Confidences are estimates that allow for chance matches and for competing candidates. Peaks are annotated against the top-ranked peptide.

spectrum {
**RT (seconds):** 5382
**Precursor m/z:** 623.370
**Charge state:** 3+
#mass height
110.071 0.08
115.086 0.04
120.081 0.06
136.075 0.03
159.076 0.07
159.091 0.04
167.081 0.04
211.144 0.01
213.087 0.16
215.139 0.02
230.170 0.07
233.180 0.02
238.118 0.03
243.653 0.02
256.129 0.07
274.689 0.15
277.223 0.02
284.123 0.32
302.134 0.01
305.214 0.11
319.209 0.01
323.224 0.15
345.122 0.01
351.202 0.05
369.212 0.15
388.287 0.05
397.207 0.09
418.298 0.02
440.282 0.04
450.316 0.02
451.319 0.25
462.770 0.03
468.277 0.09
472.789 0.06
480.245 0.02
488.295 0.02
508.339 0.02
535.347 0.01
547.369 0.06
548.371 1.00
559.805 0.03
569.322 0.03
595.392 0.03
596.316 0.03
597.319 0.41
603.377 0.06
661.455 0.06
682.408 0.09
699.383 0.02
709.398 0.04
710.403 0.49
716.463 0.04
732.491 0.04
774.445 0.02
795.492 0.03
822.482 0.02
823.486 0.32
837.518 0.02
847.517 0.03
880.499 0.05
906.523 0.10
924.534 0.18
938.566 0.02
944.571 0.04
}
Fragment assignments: 451.32 (y1 +K[TMTpro]), 548.37 (y2 +P), 274.69 (y2(2+)), 661.46 (y3 +I), 732.49 (y4 +A), 847.52 (y5 +N[Deamidated]), 944.57 (y6 +P), 472.79 (y6(2+)), 468.28 (b1 +[TMTpro]-Y), 597.32 (b2 +E), 710.40 (b3 +I), 823.49 (b4 +L), 924.53 (b5 +T), 906.52 (b5-18), 440.28 (a1), 569.32 (a2), 682.41 (a3), 795.49 (a4), 211.14 (IP internal), 213.09 (PN[Deamidated] internal), 215.14 (LT internal), 284.12 (PN[Deamidated]A internal), 397.21 (PN[Deamidated]AI internal), 136.08 (immonium Y), 305.21 (cleaved tag)
Likeliest peptide: [TMTpro]-YEILTPN[Deamidated]AIPK[TMTpro]
P(correct): 99%
Competing matches: nothing close
Formula: C75[13C]14H144N14[15N]4O24
Share of listed intensity explained: 73%
Backbone bonds with an ion: 10 of 10
Residues the ladder does not order: none

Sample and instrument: The sample originates from Homo sapiens. Proteolytic enzyme: trypsin. The mass spectrometer used was Orbitrap Exploris 480, with HCD as the fragmentation method.